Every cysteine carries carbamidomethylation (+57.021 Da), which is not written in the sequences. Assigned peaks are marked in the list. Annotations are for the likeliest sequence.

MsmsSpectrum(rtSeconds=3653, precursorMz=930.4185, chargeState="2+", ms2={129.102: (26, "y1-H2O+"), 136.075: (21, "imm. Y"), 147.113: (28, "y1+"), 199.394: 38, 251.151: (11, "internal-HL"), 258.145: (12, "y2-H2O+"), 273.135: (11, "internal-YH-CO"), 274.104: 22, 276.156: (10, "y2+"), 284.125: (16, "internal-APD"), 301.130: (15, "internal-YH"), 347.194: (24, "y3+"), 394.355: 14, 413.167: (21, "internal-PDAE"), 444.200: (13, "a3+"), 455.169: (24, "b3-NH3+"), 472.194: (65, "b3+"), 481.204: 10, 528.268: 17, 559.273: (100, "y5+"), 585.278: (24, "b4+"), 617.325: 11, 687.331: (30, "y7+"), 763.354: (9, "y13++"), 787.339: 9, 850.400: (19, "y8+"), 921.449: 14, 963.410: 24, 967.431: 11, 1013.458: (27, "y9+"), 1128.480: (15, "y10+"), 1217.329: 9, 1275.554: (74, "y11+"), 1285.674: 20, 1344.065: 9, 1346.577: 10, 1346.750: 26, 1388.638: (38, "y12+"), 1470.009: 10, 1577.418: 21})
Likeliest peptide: [Carbamyl]-QYHLFDYYGAPDAEK (confidence 80%)
Precursor neutral mass: 1858.822 Da

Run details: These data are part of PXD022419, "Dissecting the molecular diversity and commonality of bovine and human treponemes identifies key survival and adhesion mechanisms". Digestion of the proteins employed trypsin. Instrument: Q Exactive.